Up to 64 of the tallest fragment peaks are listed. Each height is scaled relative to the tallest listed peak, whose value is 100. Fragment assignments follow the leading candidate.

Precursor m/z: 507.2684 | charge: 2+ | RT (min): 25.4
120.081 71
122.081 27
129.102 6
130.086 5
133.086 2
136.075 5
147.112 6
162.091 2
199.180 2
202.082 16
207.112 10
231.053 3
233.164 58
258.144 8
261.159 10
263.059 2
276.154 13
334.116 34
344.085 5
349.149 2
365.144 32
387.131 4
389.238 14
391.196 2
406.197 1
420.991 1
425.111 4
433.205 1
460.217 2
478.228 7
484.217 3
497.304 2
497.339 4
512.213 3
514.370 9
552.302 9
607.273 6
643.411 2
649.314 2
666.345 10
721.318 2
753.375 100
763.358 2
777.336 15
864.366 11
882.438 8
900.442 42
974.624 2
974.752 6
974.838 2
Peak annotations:
immonium F	120.081
y1-18	129.102
y1-17	130.086
immonium Y	136.075
y1	147.112
int. SN	202.082
a2	233.164
y2-18	258.144
b2	261.159
y2	276.154
int. FSN	349.149
int. SNY	365.144
y3	389.238
int. NYL	391.196
int. YLE	406.197
int. SNYL	478.228
int. FSNY	512.213
y4	552.302
y5-17	649.314
y5	666.345
y6	753.375
y7-18	882.438
y7	900.442
Ranking: {"LFSNYLEK": "50%", "IFSNYLEK": "50%"}
The I/L forms fit the peaks equally well.
Measured neutral mass: 1012.522 Da

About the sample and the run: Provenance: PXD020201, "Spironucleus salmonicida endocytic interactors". The biological material was derived from Spironucleus salmonicida. The study looks at the endocytic system of Giardia lamblia and related metamonads, including clathrin heavy chain (CHC) and light chain across lineages. For Spironucleus salmonicida, HA-tagged CHC interactors were identified by native (non-cross-linked) co-immunoprecipitation, with co-IPs from non-transgenic wild-type parasites as controls. Sample details: extract: native anti-HA co-immunoprecipitation eluate. For digestion, trypsin was used. Instrument used: Orbitrap Fusion Lumos.